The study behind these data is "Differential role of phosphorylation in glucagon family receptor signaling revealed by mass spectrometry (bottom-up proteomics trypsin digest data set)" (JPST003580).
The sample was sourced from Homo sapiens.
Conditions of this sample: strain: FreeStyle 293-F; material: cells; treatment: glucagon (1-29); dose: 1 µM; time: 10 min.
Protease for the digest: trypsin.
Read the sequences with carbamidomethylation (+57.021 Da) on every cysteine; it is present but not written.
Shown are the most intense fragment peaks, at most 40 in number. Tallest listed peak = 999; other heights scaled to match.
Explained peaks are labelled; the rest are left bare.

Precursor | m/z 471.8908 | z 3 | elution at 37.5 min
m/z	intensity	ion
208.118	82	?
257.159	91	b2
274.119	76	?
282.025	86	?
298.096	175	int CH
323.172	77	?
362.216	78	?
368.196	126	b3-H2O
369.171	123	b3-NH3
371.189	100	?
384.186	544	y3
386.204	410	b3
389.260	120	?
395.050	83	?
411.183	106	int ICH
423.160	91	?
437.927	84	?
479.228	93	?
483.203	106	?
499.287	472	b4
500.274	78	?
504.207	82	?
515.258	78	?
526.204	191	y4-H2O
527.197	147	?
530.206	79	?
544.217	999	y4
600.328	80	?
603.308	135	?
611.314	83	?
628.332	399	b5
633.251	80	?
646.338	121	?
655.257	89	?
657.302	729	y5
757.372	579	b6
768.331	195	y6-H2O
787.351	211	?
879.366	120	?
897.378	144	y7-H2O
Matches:
#1 KQELEEICHDL | 0.99
Calculated mass: 1412.6606 Da
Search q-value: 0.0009
Organism: Homo sapiens
Measured neutral mass: 1412.651 Da